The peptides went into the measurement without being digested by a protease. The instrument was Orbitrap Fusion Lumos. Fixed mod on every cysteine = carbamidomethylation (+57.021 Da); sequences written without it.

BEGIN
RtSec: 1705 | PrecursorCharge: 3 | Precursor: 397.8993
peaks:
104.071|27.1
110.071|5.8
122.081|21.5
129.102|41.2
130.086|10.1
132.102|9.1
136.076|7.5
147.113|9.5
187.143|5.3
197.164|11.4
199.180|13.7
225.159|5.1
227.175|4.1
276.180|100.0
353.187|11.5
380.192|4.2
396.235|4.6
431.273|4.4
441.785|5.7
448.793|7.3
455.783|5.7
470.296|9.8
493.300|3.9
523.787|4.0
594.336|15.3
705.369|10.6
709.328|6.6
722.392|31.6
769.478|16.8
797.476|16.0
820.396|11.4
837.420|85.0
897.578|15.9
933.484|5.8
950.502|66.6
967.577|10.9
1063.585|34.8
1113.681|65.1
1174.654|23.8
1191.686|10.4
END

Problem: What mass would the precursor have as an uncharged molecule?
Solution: 1190.676 Da; that is (m/z − 1.00728) times 3.

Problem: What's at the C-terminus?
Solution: It is lysine (K).

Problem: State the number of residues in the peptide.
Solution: It has 9 residues.

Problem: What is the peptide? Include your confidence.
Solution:
#1 KILDQYRQK 99%

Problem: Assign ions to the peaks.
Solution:
| m/z | ion |
|---|---|
| 129.102 | y1-H2O |
| 130.086 | y1-NH3 |
| 136.076 | immonium Y |
| 147.113 | y1 |
| 199.180 | int. IL-CO |
| 225.159 | b2-NH3 |
| 227.175 | int. IL |
| 353.187 | y5-NH3²⁺ |
| 431.273 | y3 |
| 470.296 | b4 |
| 523.787 | y8-NH3²⁺ |
| 594.336 | y4 |
| 705.369 | y5-NH3 |
| 722.392 | y5 |
| 820.396 | y6-NH3 |
| 837.420 | y6 |
| 933.484 | y7-NH3 |
| 950.502 | y7 |
| 1063.585 | y8 |
| 1191.686 | precursor |

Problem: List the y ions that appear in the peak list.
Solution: y1, y3, y4, y5, y6, y7 and y8.

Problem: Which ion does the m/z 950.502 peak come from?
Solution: At m/z 950.502 the ion is y7, which denotes the last 7 residues (LDQYRQK), charge 1+.

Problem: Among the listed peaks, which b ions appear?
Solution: b4.